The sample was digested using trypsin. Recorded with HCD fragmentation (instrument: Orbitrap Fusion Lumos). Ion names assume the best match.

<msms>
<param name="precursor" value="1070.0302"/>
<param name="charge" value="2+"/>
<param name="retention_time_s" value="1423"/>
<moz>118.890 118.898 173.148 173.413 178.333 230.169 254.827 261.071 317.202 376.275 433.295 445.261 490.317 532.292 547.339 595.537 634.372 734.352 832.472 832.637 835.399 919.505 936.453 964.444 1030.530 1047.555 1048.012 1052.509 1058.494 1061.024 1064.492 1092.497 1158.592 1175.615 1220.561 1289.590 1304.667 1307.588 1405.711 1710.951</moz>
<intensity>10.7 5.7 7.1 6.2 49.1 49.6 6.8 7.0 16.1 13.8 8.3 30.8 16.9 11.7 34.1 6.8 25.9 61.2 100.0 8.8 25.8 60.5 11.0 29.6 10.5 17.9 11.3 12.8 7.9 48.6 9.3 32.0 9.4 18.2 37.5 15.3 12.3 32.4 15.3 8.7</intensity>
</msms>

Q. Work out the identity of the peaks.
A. 376.275 = y1+ +K(+229.16), 433.295 = y2+ +G, 490.317 = y3+ +G, 547.339 = y4+ +G, 634.372 = y5+ +S, 832.472 = y7+ +PT, 919.505 = y8+ +S, 1047.555 = y9+ +Q, 1175.615 = y10+ +Q, 1304.667 = y11+ +E, 1405.711 = y12+ +T, 317.202 = b1+ +(+229.16)-S, 445.261 = b2+ +Q, 532.292 = b3+ +S, 734.352 = b5+ +SD, 835.399 = b6+ +T, 964.444 = b7+ +E, 1092.497 = b8+ +Q, 1220.561 = b9+ +Q, 1307.588 = b10+ +S, 1030.530 = y9-NH3+, 1158.592 = y10-NH3+, 1289.590 = b10-H2O+, 1061.024 = precursor-H2O++, 230.169 = cleaved tag

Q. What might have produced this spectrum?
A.
1. (+229.16)-SQSSDTEQQSPTSGGGK(+229.16), confident

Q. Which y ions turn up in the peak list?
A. y1, y2, y3, y4, y5, y7, y8, y9, y10, y11 and y12.

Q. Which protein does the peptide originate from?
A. Eukaryotic translation initiation factor 4B (EIF4B, P23588), residues 495 to 511.